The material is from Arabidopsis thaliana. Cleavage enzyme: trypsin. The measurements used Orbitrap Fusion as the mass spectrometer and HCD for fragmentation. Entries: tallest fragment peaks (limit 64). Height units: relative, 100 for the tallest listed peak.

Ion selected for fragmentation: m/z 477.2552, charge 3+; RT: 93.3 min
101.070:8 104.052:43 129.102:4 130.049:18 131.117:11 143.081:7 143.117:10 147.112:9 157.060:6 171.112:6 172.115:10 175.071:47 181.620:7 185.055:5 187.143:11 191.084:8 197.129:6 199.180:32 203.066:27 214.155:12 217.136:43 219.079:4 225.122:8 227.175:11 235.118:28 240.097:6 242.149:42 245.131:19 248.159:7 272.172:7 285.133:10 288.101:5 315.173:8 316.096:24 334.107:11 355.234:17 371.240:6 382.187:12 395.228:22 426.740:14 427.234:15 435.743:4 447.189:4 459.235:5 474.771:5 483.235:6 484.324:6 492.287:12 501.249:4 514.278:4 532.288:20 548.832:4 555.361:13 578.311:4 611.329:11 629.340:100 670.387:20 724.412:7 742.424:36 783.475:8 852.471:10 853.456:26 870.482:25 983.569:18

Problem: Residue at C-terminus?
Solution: Lysine, written K.

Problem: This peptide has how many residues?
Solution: The peptide has 12 residues.

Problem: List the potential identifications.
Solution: DSMLLQLPHFTK
Match confidence: 0.99

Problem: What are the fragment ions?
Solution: imm(Q) at 101.070, imm(M) at 104.052, y1-H2O+ at 129.102, y1+ at 147.112, a2+ at 175.071, b2-H2O+ at 185.055, internal SM-CO at 191.084, internal LL-CO at 199.180, b2+ at 203.066, internal LQ-CO at 214.155, internal ML-CO at 217.136, internal SM at 219.079, internal LL at 227.175, internal PH at 235.118, internal LQ at 242.149, internal ML at 245.131, y2+ at 248.159, internal HF at 285.133, y5++ at 315.173, b3-H2O+ at 316.096, b3+ at 334.107, internal LLQ at 355.234, internal PHF at 382.187, y3+ at 395.228, y7-H2O++ at 426.740, y7-NH3++ at 427.234, y7++ at 435.743, b4+ at 447.189, internal PHFT at 483.235, y8++ at 492.287, y4-H2O+ at 514.278, y4+ at 532.288, y9++ at 548.832, y5-H2O+ at 611.329, y5+ at 629.340, y6-H2O+ at 724.412, y6+ at 742.424, y7-H2O+ at 852.471, y7-NH3+ at 853.456, y7+ at 870.482, y8+ at 983.569
Likely co-fragmented peptide: GLLDAIVPR (2+), giving b2+ at 171.112, y2+ at 272.172, y3+ at 371.240, y4+ at 484.324, y5+ at 555.361, y6+ at 670.387, y7+ at 783.475